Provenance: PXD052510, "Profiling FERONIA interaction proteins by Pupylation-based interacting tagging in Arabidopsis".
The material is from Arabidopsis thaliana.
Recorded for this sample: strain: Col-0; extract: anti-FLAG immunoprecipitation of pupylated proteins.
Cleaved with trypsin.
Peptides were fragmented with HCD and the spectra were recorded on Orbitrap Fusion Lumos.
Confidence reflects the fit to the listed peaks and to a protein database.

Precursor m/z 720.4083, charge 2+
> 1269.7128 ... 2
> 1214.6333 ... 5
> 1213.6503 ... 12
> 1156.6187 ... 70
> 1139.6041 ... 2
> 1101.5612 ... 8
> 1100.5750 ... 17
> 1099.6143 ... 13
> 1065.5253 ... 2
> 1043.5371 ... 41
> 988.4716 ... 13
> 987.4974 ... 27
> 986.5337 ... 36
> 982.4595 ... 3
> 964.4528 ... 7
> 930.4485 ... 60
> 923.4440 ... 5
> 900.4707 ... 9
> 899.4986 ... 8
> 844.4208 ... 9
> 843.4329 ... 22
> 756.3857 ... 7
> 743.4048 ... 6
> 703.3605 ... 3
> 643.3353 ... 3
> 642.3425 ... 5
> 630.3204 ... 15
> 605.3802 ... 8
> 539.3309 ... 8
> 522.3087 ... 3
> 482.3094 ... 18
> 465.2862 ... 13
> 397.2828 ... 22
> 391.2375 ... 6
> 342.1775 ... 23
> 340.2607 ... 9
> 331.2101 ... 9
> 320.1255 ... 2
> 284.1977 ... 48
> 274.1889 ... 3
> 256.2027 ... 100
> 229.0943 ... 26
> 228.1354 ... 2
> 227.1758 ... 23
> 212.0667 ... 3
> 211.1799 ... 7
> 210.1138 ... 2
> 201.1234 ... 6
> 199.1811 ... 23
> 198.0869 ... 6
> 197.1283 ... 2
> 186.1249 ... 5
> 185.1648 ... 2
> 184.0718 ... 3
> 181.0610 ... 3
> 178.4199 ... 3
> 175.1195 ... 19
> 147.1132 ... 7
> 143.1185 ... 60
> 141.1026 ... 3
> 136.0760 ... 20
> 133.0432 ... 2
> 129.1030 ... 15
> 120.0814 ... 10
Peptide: (cam)-LILISSNC(cam)PPLR
Match probability: 0.80
Also possible: none of these, probability 0.20
Neutral mass: 1438.802 Da
Interpreted peaks:
133.0432 imm. C(cam)
143.1185 a1
175.1195 y1
199.1811 int(IL-CO)
201.1234 int(IS)
227.1758 int(IL)
256.2027 a2
284.1977 b2
340.2607 int(ILI)
397.2828 b3
465.2862 y4-NH3
482.3094 y4
642.3425 y5
756.3857 y6
930.4485 y8
1043.5371 y9
1156.6187 y10
1269.7128 y11